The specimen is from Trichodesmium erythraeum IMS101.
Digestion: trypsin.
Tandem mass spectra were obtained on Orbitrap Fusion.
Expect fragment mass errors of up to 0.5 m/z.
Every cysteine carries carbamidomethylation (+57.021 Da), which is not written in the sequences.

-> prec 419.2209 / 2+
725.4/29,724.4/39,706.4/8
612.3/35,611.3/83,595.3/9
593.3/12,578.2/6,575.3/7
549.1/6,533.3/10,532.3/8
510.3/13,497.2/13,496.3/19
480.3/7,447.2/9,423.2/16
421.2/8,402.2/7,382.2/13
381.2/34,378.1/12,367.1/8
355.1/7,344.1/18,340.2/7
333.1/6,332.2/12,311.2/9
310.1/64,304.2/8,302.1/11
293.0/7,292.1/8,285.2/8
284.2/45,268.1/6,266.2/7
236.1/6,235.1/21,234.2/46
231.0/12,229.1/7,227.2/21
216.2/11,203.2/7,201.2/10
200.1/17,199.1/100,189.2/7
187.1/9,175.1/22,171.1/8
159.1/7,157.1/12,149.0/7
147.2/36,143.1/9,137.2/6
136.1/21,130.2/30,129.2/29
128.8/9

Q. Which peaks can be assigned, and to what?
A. 147.2 (y_1 +K) | 234.2 (y_2 +S) | 381.2 (y_3 +F) | 496.3 (y_4 +D) | 611.3 (y_5 +D) | 724.4 (y_6 +L) | 227.2 (b_2 +LL) | 129.2 (y_1-H2O) | 593.3 (y_5-H2O) | 706.4 (y_6-H2O) | 199.1 (a_2) | 612.3 (y_5 13C)

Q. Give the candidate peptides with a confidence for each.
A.
1. LLDDFSK, 99%

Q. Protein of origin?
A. Pentapeptide repeat (Tery_0271, Q119S0), residues 5 to 11.

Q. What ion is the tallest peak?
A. Identity of m/z 199.1: a_2 - the first 2 residues (LL), charge 1+, minus CO.